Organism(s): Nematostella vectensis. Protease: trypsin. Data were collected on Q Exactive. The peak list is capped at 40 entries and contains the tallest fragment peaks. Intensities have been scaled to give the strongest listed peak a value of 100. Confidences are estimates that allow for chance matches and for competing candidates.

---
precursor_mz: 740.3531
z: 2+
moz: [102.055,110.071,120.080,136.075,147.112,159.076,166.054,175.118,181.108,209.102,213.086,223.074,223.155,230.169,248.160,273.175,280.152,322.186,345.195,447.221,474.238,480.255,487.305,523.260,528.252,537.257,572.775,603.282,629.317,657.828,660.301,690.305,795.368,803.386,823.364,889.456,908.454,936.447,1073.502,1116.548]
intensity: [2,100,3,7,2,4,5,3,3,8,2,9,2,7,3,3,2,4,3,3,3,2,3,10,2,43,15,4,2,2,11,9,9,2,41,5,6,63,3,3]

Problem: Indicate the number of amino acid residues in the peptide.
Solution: Residue count: 11.

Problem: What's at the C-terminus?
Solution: Methionine [M].

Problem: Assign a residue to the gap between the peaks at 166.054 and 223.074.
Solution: A residue mass of 57.021, that of glycine (G), matches the observed gap of 57.020.

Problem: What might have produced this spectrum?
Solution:
1. (tmt)-DEEGYLHALGM(ox)	99%

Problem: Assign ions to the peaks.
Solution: imm(H) 110.071 | b6 936.447 | b7^2 537.257 | b5 823.364 | b8^2 572.775 | b4 660.301 | a5 795.368 | y2 223.074 | int HA 209.102 | whole tag 230.169 | imm(Y) 136.075 | a6 908.454 | y1 166.054 | int LHA 322.186 | y2-64 159.076 | b3 603.282 | b1 345.195 | int HA-28 181.108 | b7 1073.502 | b2 474.238 | imm(E) 102.055 | y5-64 480.255 | b7-18^2 528.252 | b10^2 657.828 | b9^2 629.317

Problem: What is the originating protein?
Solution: Band 7 domain-containing protein (NEMVEDRAFT_v1g160746, A7RMZ4), residues 158 to 168.

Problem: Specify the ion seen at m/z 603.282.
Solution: m/z 603.282 is due to b3, that is, the first 3 residues (DEE), charge 1+.

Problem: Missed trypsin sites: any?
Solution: No missed sites.

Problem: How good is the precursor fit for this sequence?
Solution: The deviation from the calculated m/z of 740.3530 is +0.1 ppm.